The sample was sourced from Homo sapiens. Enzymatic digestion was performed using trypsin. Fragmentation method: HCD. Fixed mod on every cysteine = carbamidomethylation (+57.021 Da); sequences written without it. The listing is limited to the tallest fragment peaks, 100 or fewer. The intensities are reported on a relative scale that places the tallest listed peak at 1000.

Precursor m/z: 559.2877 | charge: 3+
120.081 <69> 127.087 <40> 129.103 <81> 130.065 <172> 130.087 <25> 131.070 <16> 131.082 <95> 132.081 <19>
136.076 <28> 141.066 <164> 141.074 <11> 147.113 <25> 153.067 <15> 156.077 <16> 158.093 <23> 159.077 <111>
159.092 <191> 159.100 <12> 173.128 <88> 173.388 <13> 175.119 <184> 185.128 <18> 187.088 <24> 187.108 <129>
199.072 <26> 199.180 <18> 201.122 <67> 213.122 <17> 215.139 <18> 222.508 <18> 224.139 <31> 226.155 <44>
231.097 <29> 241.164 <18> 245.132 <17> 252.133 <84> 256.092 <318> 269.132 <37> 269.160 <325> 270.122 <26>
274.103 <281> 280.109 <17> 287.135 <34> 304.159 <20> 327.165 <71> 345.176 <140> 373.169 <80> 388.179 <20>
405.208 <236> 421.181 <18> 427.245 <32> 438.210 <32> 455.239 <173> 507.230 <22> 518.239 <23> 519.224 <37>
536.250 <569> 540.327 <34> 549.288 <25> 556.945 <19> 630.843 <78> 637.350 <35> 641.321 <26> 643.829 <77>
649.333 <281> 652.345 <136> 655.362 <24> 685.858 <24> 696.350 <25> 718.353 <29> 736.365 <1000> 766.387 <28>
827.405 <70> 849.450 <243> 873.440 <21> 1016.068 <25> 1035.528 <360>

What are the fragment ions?
175.119 [y1 +R] | 304.159 [y2 +E] | 405.208 [y3 +T] | 536.250 [y4 +M] | 649.333 [y5 +I] | 736.365 [y6 +S] | 849.450 [y7 +I] | 1035.528 [y8 +W] | 652.345 [y10(2+) +PK[Carbamyl]] | 159.077 [b2 +GT] | 274.103 [b3 +D] | 373.169 [b4 +V] | 641.321 [b6 +PK[Carbamyl]] | 827.405 [b7 +W] | 158.093 [y1-NH3] | 287.135 [y2-NH3] | 388.179 [y3-NH3] | 518.239 [y4-H2O] | 519.224 [y4-NH3] | 718.353 [y6-H2O] | 643.829 [y10-NH3(2+)] | 141.066 [b2-H2O] | 256.092 [b3-H2O] | 131.082 [a2] | 345.176 [a4] | 173.128 [internal IS-CO] | 201.122 [internal IS] | 231.097 [internal TE] | 241.164 [internal PK[Carbamyl]-CO] | 245.132 [internal IM] | 269.160 [internal PK[Carbamyl]] | 455.239 [internal PK[Carbamyl]W] | 159.092 [imm. W]

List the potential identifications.
GTDVPK[Carbamyl]WISIMTER (prob. 99%)

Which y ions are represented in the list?
y1, y2, y3, y4, y5, y6, y7, y8 and y10.